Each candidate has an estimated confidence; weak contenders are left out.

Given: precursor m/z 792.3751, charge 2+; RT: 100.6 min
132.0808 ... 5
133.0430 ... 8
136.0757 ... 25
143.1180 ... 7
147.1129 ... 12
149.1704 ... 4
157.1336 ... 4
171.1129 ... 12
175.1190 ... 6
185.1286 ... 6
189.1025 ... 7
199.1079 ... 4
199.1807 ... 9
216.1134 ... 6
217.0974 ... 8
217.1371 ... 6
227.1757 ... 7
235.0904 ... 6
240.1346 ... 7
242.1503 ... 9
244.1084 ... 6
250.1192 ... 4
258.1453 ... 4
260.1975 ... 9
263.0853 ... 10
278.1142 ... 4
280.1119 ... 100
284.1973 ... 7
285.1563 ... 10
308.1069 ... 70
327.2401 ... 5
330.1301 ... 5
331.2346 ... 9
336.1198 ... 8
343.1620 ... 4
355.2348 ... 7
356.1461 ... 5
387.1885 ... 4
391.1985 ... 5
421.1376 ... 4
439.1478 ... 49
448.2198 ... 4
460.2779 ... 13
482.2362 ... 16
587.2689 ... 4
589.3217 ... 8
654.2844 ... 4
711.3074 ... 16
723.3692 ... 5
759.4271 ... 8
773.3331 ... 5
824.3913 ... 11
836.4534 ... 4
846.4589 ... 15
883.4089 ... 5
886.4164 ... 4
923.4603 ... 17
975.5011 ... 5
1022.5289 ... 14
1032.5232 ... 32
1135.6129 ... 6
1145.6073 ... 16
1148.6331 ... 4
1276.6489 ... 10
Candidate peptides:
- C(cam)FMLGESGLEEALK (medium, 70%)
- C(cam)FMIGESGLEEALK (very low, 30%)
The sequence fits with Ile and with Leu.
Measured neutral mass: 1582.736 Da
Marked peaks for the leading candidate:
mz,ion
280.1119,a2
308.1069,b2
439.1478,b3
1032.5232,y10
1145.6073,y11
846.4589,y8
460.2779,y4
171.1129,LG internal
147.1129,y1
1276.6489,y12
331.2346,y3
260.1975,y2
759.4271,y7
589.3217,y5
133.0430,a1
143.1180,LG-CO internal
240.1346,SGL-H2O internal
185.1286,AL internal
975.5011,y9
330.1301,EEA internal
387.1885,LGES internal
157.1336,AL-CO internal
258.1453,SGL internal
421.1376,b3-H2O

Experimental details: Sample origin: Fusobacterium nucleatum subsp. nucleatum ATCC 23726. Sample conditions: strain: ATCC 23726; material: cells; genome: NZ_CP028109.1. Enzyme used for proteolysis: trypsin. The measurements used Orbitrap Fusion as the mass spectrometer and HCD for fragmentation.